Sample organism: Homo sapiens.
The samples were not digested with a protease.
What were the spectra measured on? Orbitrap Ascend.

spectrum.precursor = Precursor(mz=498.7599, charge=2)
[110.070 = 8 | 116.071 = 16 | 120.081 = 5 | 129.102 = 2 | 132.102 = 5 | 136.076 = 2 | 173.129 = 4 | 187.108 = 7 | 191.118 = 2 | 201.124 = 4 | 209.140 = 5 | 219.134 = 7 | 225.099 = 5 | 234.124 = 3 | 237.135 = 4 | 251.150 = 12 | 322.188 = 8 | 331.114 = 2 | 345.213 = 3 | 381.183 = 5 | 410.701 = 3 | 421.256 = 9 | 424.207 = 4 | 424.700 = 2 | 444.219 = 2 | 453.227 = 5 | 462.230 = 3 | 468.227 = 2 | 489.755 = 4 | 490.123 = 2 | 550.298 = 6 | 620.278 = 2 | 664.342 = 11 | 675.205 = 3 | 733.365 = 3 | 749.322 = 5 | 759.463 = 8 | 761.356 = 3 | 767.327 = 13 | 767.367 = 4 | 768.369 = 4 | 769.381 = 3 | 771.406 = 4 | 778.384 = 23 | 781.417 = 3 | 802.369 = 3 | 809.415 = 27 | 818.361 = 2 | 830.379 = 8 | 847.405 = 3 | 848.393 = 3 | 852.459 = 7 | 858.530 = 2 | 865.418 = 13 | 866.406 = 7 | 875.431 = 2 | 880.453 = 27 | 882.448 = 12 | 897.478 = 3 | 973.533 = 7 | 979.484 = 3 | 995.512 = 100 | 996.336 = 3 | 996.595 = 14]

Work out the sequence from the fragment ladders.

The 2+ precursor ion, m/z 498.7599, has neutral mass 995.505 Da.

b series, reading in from the N-terminus, initial value a proton (1.007):
b2 251.150: +250.143 = a gap (could be H + L/I, in either order)
b3 322.188: +71.038 = A
b4 421.256: +99.068 = V
b5 550.298: +129.042 = E
b6 664.342: +114.044 = N
b7 778.384: +114.042 = N
b8 865.418: +87.034 = S
Remainder from the last b ion to MH+ minus water: 113.08 = L/I

Sequence with mass gaps: {250.143}AVENNSL. I and L are not distinguished.

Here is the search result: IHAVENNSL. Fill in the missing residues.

250.143 Da is IH, whose residues add up to 250.143.
Whole peptide: calculated 995.504 Da, measured 995.505.

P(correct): 99%
Identified fragments: {"132.10": "y1", "219.13": "y2", "251.15": "b2", "322.19": "b3", "421.26": "b4", "550.30": "b5", "664.34": "b6", "778.38": "b7", "865.42": "b8", "201.12": "y2-H2O", "866.41": "y8-NH3", "761.36": "b7-NH3", "381.18": "b7-NH3 2+", "847.41": "b8-H2O", "848.39": "b8-NH3", "424.21": "b8-H2O 2+", "424.70": "b8-NH3 2+", "489.76": "parent-H2O 2+", "110.07": "immonium H"}